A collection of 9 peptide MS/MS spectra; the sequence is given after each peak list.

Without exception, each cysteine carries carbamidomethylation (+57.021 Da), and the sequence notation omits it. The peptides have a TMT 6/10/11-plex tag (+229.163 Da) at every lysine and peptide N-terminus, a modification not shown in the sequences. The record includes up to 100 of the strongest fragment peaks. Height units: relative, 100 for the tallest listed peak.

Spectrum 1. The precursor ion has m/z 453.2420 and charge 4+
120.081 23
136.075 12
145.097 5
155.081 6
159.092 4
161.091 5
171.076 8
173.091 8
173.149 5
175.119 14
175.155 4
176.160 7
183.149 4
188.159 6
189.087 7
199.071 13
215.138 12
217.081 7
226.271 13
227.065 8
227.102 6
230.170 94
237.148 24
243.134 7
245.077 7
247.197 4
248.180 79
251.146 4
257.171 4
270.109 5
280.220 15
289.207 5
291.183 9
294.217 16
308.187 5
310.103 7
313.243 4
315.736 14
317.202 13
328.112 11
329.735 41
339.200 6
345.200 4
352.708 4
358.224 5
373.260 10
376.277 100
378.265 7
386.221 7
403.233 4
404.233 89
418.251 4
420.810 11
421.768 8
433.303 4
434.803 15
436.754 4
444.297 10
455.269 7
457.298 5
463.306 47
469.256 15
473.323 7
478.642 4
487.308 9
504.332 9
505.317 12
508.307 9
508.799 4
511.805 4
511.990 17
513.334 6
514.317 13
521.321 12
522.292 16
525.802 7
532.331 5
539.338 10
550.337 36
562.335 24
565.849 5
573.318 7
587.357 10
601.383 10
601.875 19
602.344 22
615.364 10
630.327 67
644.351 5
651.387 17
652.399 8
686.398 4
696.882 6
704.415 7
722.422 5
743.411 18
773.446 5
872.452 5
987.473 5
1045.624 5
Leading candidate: SSPELEDTATSSK
How sure: very high, 99%
Close rivals: none
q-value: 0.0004 | Source protein: Proliferation marker protein Ki-67 (MKI67, P46013) | Residues: 2827-2839 | Species: Homo sapiens | Order not shown by the fragments: P3-E4
Fragment matches: 376.28 [y1] | 463.31 [y2] | 550.34 [y3] | 651.39 [y4] | 722.42 [y5] | 317.20 [b1] | 404.23 [b2] | 630.33 [b4] | 743.41 [b5] | 872.45 [b6] | 987.47 [b7] | 532.33 [y3-H2O] | 704.42 [y5-H2O] | 352.71 [y5-H2O 2+] | 403.23 [y6-H2O 2+] | 386.22 [b2-H2O] | 289.21 [a1] | 230.17 [tag ion]

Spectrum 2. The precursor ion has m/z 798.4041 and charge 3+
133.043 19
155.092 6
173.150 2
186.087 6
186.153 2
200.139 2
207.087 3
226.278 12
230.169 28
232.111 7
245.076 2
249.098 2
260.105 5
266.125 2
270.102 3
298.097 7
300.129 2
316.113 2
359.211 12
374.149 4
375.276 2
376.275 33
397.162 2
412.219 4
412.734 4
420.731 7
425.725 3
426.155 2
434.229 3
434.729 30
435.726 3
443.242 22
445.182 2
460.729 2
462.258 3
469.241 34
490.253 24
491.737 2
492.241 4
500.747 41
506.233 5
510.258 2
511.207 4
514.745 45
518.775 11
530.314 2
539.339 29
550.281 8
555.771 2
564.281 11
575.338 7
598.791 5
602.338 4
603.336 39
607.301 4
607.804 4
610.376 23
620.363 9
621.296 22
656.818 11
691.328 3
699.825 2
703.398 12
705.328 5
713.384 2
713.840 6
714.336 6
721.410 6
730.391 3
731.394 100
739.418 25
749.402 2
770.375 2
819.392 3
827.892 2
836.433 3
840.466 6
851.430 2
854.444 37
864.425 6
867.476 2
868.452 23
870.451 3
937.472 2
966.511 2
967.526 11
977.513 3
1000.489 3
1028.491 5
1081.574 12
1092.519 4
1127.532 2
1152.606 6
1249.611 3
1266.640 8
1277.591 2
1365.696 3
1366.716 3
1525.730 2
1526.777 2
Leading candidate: EMIQHCVNANIDEAYK
How sure: very high, 99%
Close rivals: none
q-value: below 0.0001 | Source protein: Replication factor C subunit 2 (RFC2, P35250) | Residues: 265-280 | Species: Homo sapiens | Order not shown by the fragments: none
Fragment matches: 376.28 [y1] | 539.34 [y2] | 610.38 [y3] | 739.42 [y4] | 854.44 [y5] | 967.53 [y6] | 1081.57 [y7] | 1152.61 [y8] | 1266.64 [y9] | 1365.70 [y10] | 1525.73 [y11] | 359.21 [b1] | 490.25 [b2] | 603.34 [b3] | 731.39 [b4] | 868.45 [b5] | 434.73 [b5 2+] | 1028.49 [b6] | 514.75 [b6 2+] | 564.28 [b7 2+] | 621.30 [b8 2+] | 656.82 [b9 2+] | 713.84 [b10 2+] | 770.38 [b11 2+] | 827.89 [b12 2+] | 721.41 [y4-H2O] | 836.43 [y5-H2O] | 1249.61 [y9-NH3] | 713.38 [b4-H2O] | 851.43 [b5-NH3] | 425.73 [b5-H2O 2+] | 506.23 [b6-NH3 2+] | 555.77 [b7-NH3 2+] | 705.33 [b10-NH3 2+] | 819.39 [b12-NH3 2+] | 462.26 [a2] | 575.34 [a3] | 703.40 [a4] | 1000.49 [a6] | 186.09 [int NA] | 232.11 [int CV-CO] | 245.08 [int DE] | 260.11 [int CV] | 266.13 [int QH] | 270.10 [int HC-CO] | 298.10 [int HC] | 300.13 [int NAN] | 316.11 [int DEA] | 374.15 [int CVN] | 397.16 [int HCV] | 426.16 [int QHC] | 445.18 [int CVNA] | 511.21 [int HCVN] | 133.04 [imm C(cam)] | 230.17 [tag ion] | 714.34 [b10 2+ M+1]

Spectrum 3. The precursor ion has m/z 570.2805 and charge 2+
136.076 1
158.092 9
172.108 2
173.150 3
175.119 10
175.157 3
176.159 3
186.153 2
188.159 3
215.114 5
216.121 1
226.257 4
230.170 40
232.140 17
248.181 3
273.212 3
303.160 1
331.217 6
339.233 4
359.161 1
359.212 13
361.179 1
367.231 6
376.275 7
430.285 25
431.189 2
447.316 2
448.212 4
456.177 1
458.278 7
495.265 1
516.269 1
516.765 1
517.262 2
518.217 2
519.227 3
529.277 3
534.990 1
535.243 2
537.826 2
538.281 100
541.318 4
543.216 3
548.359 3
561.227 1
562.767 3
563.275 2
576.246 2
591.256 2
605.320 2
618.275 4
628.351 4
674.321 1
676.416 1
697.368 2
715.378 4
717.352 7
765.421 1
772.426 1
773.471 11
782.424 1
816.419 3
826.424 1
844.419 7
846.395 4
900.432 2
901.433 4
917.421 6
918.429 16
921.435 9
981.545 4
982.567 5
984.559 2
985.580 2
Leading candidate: EVM[+15.9949]SSEGR
How sure: very high, 99%
Close rivals: none
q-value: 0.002 | Source protein: Ras-related protein Rap-2c (RAP2C, Q9Y3L5) | Residues: 125-132 | Species: Homo sapiens | Order not shown by the fragments: none
Fragment matches: 175.12 [y1] | 232.14 [y2] | 361.18 [y3] | 448.21 [y4] | 535.24 [y5] | 359.21 [b1] | 458.28 [b2] | 605.32 [b3] | 158.09 [y1-NH3] | 215.11 [y2-NH3] | 431.19 [y4-NH3] | 518.22 [y5-NH3] | 717.35 [y7-CH4SO] | 541.32 [b3-CH4SO] | 628.35 [b4-CH4SO] | 715.38 [b5-CH4SO] | 844.42 [b6-CH4SO] | 331.22 [a1] | 430.29 [a2] | 538.28 [precursor-CH4SO 2+] | 230.17 [tag ion]

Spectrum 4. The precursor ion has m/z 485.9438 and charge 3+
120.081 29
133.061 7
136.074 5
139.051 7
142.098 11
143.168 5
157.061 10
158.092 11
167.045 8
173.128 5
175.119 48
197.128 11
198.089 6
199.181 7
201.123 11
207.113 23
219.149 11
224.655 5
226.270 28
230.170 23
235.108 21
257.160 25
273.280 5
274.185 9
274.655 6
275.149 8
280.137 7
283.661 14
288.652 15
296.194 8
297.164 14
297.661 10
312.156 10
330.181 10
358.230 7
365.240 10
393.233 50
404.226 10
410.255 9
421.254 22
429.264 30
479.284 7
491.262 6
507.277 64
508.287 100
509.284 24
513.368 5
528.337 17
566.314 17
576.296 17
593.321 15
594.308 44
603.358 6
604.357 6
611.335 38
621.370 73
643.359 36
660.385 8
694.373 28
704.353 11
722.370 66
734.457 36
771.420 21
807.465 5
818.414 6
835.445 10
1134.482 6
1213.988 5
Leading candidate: YNSQLLSFVR
How sure: very high, 99%
Close rivals: none
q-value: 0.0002 | Source protein: Transferrin receptor protein 1 (TFRC, P02786) | Residues: 614-623 | Species: Homo sapiens | Order not shown by the fragments: none
Fragment matches: 175.12 [y1] | 274.19 [y2] | 421.25 [y3] | 508.29 [y4] | 621.37 [y5] | 734.46 [y6] | 393.23 [b1] | 507.28 [b2] | 594.31 [b3] | 722.37 [b4] | 835.45 [b5] | 158.09 [y1-NH3] | 257.16 [y2-NH3] | 404.23 [y3-NH3] | 491.26 [y4-NH3] | 603.36 [y5-H2O] | 576.30 [b3-H2O] | 704.35 [b4-H2O] | 818.41 [b5-NH3] | 365.24 [a1] | 479.28 [a2] | 566.31 [a3] | 694.37 [a4] | 173.13 [int LS-CO] | 201.12 [int LS] | 207.11 [int SF-CO] | 235.11 [int SF] | 120.08 [imm F] | 136.07 [imm Y] | 230.17 [tag ion]

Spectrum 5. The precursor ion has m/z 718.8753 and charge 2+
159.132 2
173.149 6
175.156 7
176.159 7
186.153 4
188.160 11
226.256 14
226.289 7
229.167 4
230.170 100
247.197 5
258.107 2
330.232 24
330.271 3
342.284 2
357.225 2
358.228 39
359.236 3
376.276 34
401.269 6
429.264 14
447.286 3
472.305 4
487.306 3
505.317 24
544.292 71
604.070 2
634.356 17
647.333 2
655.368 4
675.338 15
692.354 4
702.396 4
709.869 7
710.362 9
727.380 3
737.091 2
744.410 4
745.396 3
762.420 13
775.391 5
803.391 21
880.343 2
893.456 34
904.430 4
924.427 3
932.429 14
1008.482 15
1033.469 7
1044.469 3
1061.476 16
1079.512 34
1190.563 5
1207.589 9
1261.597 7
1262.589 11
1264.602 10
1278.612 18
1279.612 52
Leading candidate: QADMQEEK
How sure: very high, 99%
Close rivals: none
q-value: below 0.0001 | Source protein: Puromycin-sensitive aminopeptidase (NPEPPS, P55786) | Residues: 769-776 | Species: Homo sapiens | Order not shown by the fragments: none
Fragment matches: 376.28 [y1] | 505.32 [y2] | 634.36 [y3] | 762.42 [y4] | 893.46 [y5] | 1008.48 [y6] | 1079.51 [y7] | 358.23 [b1] | 429.26 [b2] | 544.29 [b3] | 675.34 [b4] | 803.39 [b5] | 932.43 [b6] | 1061.48 [b7] | 487.31 [y2-H2O] | 744.41 [y4-H2O] | 745.40 [y4-NH3] | 330.23 [a1] | 401.27 [a2] | 647.33 [a4] | 775.39 [a5] | 709.87 [precursor-H2O 2+] | 710.36 [precursor-NH3 2+] | 258.11 [int QE] | 230.17 [tag ion]

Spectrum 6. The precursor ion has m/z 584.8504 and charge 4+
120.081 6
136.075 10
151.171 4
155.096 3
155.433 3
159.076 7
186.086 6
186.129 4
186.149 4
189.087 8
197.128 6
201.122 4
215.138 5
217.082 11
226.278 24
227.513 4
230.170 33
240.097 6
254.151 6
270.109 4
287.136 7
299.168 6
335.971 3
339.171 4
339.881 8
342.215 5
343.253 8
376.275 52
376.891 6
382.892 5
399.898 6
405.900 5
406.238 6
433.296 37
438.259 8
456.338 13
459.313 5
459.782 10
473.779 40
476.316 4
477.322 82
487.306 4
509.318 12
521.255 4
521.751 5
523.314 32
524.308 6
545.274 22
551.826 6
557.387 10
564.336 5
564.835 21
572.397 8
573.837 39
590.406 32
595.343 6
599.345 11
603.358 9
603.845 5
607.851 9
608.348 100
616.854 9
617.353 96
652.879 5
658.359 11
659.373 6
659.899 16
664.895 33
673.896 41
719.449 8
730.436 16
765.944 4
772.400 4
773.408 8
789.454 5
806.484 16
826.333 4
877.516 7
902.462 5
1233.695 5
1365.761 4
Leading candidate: KAGCAVTSLLASELTK
How sure: very high, 99%
Close rivals: none
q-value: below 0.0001 | Source protein: Protein diaphanous homolog 1 (DIAPH1, O60610) | Residues: 1224-1239 | Species: Homo sapiens | Order not shown by the fragments: K1-C4
Fragment matches: 376.28 [y1] | 477.32 [y2] | 590.41 [y3] | 719.45 [y4] | 806.48 [y5] | 877.52 [y6] | 438.26 [b4 2+] | 473.78 [b5 2+] | 523.31 [b6 2+] | 573.84 [b7 2+] | 1233.70 [b8] | 617.35 [b8 2+] | 673.90 [b9 2+] | 730.44 [b10 2+] | 459.31 [y2-H2O] | 572.40 [y3-H2O] | 789.45 [y5-NH3] | 564.84 [b7-H2O 2+] | 608.35 [b8-H2O 2+] | 664.90 [b9-H2O 2+] | 159.08 [int AS] | 189.09 [int TS] | 197.13 [int LT-H2O] | 201.12 [int VT] | 215.14 [int LT] | 217.08 [int SE] | 230.17 [tag ion]

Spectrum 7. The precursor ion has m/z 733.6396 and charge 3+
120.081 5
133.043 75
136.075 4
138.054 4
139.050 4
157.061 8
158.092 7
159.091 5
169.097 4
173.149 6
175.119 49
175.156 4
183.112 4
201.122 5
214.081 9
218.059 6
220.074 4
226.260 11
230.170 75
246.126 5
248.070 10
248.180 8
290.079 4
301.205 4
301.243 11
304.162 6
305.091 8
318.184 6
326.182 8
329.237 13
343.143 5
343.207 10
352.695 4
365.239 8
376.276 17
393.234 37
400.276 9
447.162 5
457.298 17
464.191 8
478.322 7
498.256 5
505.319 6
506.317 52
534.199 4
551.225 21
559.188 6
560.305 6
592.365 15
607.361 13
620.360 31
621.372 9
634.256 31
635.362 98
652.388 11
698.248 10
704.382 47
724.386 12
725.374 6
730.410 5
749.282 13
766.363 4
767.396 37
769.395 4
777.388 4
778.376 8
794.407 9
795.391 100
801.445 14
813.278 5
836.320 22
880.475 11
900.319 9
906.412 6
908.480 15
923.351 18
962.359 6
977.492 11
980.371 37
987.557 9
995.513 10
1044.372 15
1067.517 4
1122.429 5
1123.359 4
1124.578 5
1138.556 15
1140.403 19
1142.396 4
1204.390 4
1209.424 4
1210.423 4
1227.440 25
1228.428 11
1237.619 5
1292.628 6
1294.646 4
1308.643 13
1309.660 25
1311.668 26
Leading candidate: YLECISCGSSDM[+15.9949]SCER
How sure: very high, 99%
Close rivals: none
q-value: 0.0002 | Source protein: Urokinase plasminogen activator surface receptor (PLAUR, Q03405) | Residues: 114-129 | Species: Homo sapiens | Order not shown by the fragments: G8-S9, S10-M12
Fragment matches: 175.12 [y1] | 304.16 [y2] | 464.19 [y3] | 551.23 [y4] | 900.32 [y7] | 1044.37 [y9] | 393.23 [b1] | 506.32 [b2] | 635.36 [b3] | 795.39 [b4] | 908.48 [b5] | 995.51 [b6] | 158.09 [y1-NH3] | 447.16 [y3-NH3] | 534.20 [y4-NH3] | 634.26 [y5-CH4SO] | 836.32 [y7-CH4SO] | 923.35 [y8-CH4SO] | 980.37 [y9-CH4SO] | 1140.40 [y10-CH4SO] | 1227.44 [y11-CH4SO] | 977.49 [b6-H2O] | 365.24 [a1] | 478.32 [a2] | 607.36 [a3] | 767.40 [a4] | 880.48 [a5] | 305.09 [int SCG] | 133.04 [imm C(cam)] | 136.08 [imm Y] | 230.17 [tag ion]

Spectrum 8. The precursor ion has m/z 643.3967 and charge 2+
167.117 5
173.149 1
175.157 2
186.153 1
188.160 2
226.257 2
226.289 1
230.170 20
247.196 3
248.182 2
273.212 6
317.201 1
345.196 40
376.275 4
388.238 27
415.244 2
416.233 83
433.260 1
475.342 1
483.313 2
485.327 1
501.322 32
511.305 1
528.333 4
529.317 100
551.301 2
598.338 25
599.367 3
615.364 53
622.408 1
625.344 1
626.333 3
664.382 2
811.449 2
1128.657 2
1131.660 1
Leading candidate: SAYLFVK
How sure: high, 90%
Close rivals: none
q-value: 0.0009 | Source protein: PDZ domain-containing protein 8 (PDZD8, Q8NEN9) | Residues: 215-221 | Species: Homo sapiens | Order not shown by the fragments: none
Fragment matches: 376.28 [y1] | 475.34 [y2] | 622.41 [y3] | 317.20 [b1] | 388.24 [b2] | 551.30 [b3] | 664.38 [b4] | 811.45 [b5] | 230.17 [tag ion]

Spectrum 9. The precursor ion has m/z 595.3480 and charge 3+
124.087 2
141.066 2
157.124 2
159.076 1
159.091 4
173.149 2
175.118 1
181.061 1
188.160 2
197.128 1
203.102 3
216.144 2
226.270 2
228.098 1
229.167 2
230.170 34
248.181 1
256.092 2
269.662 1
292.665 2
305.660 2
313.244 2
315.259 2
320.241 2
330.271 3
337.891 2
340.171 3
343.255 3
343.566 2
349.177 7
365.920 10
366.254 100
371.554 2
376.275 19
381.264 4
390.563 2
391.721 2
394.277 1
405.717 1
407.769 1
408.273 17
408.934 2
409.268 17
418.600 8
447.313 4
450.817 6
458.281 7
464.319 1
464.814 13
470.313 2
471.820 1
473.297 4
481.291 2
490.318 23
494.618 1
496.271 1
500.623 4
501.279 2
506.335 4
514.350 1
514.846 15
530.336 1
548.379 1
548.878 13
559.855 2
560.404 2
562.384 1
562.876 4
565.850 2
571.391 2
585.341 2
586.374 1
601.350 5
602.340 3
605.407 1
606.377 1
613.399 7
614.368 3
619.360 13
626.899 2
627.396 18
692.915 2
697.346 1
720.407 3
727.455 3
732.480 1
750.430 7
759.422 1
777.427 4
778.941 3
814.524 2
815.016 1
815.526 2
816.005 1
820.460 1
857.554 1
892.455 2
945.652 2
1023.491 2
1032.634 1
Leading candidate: EHNSILETALAK
How sure: high, 90%
Close rivals: none
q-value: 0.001 | Source protein: Golgin subfamily A member 3 (GOLGA3, Q08378) | Residues: 1133-1144 | Species: Homo sapiens | Order not shown by the fragments: E1-H2, L6-E7, T8-L10
Fragment matches: 376.28 [y1] | 447.31 [y2] | 732.48 [y5] | 496.27 [b2] | 305.66 [b3 2+] | 697.35 [b4] | 349.18 [b4 2+] | 405.72 [b5 2+] | 340.17 [b4-H2O 2+] | 230.17 [tag ion]

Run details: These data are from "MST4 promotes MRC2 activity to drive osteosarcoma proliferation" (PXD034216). Species: Homo sapiens. Recorded for this sample: strain: SaOS-2; material: osteosarcoma cells; tmt mix: MST4 overexpression and empty vector control, three replicates each. Protease for the digest: trypsin. Fragmentation was carried out by HCD, with Orbitrap Fusion as the instrument.